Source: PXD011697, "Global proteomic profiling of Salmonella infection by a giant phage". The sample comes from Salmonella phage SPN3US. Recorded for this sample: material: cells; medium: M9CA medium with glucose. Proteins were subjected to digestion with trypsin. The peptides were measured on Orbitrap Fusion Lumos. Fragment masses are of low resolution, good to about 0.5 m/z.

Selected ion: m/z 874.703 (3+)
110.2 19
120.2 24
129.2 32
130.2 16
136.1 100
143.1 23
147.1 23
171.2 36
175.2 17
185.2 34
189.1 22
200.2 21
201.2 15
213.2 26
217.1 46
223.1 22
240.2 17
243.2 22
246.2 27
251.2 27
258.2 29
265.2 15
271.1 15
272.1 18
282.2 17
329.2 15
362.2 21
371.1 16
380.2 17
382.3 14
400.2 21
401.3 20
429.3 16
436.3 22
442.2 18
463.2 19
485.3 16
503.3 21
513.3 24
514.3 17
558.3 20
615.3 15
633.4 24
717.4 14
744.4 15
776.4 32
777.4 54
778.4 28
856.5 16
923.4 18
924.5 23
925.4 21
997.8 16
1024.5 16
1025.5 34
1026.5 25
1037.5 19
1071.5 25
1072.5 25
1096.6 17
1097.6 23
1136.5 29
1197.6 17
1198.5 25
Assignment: TDYTFDTTDHAFGIC[+57.0215]DEGTNDVK
Est. probability: 90%
Lower-ranked matches: none
Elemental formula: C111H160N28O44S
Backbone bonds with an ion: 8 of 22
Source protein: Uncharacterized protein (SPN3US_0137, G5DEN0)
Position in protein: 33-55
Species: Salmonella phage
Neutral mass: 2621.087 Da
Fragment assignments:
- 110.2: immonium H
- 120.2: immonium F
- 129.2: y1-H2O
- 136.1: immonium Y
- 147.1: y1
- 189.1: a2
- 217.1: b2
- 246.2: y2
- 362.2: b3-H2O
- 380.2: b3
- 463.2: b4-H2O
- 558.3: y5-H2O
- 615.3: y6-H2O
- 633.4: y6
- 744.4: y7-H2O
- 1037.5: y9
- 1071.5: y19++
- 1197.6: b10